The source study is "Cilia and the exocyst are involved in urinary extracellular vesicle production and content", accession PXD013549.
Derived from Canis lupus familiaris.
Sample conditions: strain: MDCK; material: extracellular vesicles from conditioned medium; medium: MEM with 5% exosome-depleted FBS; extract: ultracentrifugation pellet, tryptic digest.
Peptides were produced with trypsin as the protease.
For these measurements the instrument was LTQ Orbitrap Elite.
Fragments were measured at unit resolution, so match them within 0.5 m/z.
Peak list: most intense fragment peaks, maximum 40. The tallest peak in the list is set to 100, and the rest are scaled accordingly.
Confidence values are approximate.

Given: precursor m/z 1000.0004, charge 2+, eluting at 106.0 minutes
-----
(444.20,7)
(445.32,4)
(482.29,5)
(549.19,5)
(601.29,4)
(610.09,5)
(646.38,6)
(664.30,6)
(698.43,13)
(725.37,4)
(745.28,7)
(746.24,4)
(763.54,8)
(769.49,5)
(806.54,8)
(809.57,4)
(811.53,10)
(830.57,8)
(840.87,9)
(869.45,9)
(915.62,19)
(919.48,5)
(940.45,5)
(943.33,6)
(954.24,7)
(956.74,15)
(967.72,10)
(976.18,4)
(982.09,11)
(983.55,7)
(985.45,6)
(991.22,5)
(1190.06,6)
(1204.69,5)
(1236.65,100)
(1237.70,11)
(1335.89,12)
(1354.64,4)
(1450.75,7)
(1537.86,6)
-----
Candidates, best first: {"(+57.02)-GFSLSDVPQAEISGEHLR": "medium, 75%"}
Observed mass: 1997.986 Da
Identified fragments:
mz,ion
698.43,y6
811.53,y7
940.45,y8
1236.65,y11
1335.89,y12
1450.75,y13
1537.86,y14
769.49,y14++
869.45,y16++
549.19,b5
664.30,b6
763.54,b7
444.20,b4-H2O
646.38,b6-H2O
745.28,b7-H2O
991.22,precursor-H2O++
746.24,b7-H2O M+1
1237.70,y11 M+1